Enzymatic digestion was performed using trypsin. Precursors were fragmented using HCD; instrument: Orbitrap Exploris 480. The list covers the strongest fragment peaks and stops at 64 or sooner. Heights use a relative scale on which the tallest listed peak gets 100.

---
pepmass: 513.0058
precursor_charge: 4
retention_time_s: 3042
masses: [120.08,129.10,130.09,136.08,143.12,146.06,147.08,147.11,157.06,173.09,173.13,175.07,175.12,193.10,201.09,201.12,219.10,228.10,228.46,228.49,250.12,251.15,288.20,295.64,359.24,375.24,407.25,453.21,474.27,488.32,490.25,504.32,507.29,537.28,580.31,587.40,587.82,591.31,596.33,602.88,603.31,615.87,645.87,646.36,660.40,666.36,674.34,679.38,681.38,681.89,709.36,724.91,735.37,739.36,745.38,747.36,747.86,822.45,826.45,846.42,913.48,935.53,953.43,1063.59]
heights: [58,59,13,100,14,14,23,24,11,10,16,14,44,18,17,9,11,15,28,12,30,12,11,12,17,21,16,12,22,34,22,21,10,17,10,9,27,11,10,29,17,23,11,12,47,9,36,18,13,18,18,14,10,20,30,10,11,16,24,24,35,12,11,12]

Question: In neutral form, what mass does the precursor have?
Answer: 2047.994 Da, obtained as 4 × (m/z − 1.00728).

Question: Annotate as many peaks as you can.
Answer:
175.12	y_1 +R
288.20	y_2 +I
359.24	y_3 +A
474.27	y_4 +D
603.31	y_5 +E
674.34	y_6 +A
745.38	y_7 +A
846.42	y_8 +T
490.25	y_13³⁺
591.31	y_16³⁺ +GFV
250.12	a_2
120.08	immonium F
136.08	immonium Y

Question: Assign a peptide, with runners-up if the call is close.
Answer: NYGFVHIEDKTAAEDAIR (confidence 0.99)

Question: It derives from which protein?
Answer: RNA-binding protein 4B (RBM4B, Q9BQ04), residues 36 to 53; it is shared, with other genes numbering 1.